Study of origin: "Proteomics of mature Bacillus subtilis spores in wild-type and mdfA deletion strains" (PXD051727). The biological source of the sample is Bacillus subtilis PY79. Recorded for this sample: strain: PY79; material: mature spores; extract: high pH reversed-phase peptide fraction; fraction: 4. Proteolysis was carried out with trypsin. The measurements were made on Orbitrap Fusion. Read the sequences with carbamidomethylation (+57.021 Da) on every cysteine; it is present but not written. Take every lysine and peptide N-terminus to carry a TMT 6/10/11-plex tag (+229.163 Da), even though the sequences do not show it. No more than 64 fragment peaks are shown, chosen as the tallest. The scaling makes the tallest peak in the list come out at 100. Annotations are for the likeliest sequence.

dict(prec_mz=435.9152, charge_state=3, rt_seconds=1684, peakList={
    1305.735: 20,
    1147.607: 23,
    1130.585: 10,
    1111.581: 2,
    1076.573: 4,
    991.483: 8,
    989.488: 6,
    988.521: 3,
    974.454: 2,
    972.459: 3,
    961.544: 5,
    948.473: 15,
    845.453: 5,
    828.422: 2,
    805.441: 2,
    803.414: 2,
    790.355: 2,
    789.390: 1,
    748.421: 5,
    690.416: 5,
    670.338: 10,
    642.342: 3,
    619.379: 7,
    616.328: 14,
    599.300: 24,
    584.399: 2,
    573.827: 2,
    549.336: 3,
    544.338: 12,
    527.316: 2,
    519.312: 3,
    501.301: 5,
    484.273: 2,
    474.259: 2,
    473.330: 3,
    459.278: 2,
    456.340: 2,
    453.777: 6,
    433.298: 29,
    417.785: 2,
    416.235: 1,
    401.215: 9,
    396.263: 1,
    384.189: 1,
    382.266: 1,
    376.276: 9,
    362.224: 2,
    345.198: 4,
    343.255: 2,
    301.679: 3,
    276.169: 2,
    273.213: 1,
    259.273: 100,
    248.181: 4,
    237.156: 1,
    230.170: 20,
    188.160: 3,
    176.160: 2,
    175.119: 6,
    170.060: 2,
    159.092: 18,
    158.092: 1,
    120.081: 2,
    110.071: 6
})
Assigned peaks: 376.276 y1 +K; 433.298 y2 +G; 619.379 y3 +W; 690.416 y4 +A; 805.441 y5 +D; 961.544 y6 +R; 345.198 b1 +D; 501.301 b2 +R; 616.328 b3 +D; 301.679 y3-NH3(2+); 484.273 b2-NH3; 599.300 b3-NH3; 670.338 b4-NH3; 1305.735 p; 159.092 Imm-W; 230.170 whole tag
Assignment: DRDAWGK, 99%
Elemental formula: C52[13C]8H94N14[15N]2O16 | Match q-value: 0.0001 | Taxon: Bacillus subtilis | Observed mass: 1304.724 Da | Order taken from the database: none